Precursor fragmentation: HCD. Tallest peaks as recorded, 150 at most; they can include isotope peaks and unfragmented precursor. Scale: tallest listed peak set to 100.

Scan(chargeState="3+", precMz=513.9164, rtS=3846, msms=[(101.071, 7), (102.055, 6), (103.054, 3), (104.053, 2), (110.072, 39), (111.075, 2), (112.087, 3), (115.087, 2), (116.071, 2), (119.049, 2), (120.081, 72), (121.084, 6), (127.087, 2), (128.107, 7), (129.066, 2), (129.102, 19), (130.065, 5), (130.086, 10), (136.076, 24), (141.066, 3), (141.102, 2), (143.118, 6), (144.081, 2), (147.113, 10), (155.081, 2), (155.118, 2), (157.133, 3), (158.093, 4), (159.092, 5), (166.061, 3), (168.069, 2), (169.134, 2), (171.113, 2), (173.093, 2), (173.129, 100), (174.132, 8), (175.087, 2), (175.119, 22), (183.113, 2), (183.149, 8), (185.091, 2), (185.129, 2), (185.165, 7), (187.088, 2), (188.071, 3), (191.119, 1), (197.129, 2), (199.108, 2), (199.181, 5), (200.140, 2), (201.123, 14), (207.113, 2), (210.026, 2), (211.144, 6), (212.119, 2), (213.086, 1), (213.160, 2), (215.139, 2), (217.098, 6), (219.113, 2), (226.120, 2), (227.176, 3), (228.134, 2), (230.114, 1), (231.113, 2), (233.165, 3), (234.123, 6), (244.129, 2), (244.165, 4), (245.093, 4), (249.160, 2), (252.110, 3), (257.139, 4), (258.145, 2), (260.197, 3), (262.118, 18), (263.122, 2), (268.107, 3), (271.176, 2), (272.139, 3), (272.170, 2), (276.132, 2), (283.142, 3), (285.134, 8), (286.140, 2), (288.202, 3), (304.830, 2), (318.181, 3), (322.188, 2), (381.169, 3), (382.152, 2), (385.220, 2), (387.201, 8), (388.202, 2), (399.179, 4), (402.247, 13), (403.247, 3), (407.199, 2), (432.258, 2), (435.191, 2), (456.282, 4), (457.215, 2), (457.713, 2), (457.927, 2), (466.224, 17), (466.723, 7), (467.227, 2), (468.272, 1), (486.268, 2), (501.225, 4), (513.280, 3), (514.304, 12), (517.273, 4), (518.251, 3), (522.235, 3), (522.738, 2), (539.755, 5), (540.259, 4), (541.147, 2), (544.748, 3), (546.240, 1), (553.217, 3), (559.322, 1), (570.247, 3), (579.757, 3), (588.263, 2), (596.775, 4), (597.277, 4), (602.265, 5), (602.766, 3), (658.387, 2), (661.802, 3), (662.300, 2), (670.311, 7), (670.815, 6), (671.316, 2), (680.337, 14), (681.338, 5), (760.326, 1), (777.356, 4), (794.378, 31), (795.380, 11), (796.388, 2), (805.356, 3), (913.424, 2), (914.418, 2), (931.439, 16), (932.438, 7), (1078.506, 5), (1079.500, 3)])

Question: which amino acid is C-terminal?
Arginine, written R.

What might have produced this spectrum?
SLFNFHNYDNLR
Reliability: confident

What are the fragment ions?
175.119 y1, 288.202 y2, 402.247 y3, 517.273 y4, 680.337 y5, 794.378 y6, 931.439 y7, 466.224 y7^2+, 1078.506 y8, 539.755 y8^2+, 596.775 y9^2+, 670.311 y10^2+, 201.123 b2, 158.093 y1-NH3, 271.176 y2-NH3, 385.220 y3-NH3, 777.356 y6-NH3, 913.424 y7-H2O, 457.215 y7-H2O^2+, 457.713 y7-NH3^2+, 588.263 y9-NH3^2+, 661.802 y10-NH3^2+, 183.113 b2-H2O, 173.129 a2, 200.140 internal NL-CO, 228.134 internal NL, 234.123 internal FN-CO, 252.110 internal HN, 257.139 internal FH-CO, 262.118 internal FN, 285.134 internal FH, 399.179 internal NFH, 110.072 immonium H, 112.087 immonium R-NH3, 120.081 immonium F, 136.076 immonium Y, 111.075 immonium H 13C, 121.084 immonium F 13C, 174.132 a2 13C, 263.122 internal FN 13C, 286.140 internal FH 13C, 403.247 y3 13C, 466.723 y7^2+ 13C, 467.227 y7^2+ 13C2, 540.259 y8^2+ 13C, 597.277 y9^2+ 13C, 662.300 y10-NH3^2+ 13C, 670.815 y10^2+ 13C, 671.316 y10^2+ 13C2, 681.338 y5 13C, 795.380 y6 13C, 796.388 y6 13C2, 932.438 y7 13C

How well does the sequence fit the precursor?
The computed m/z is 513.9162; the error is therefore +0.5 ppm.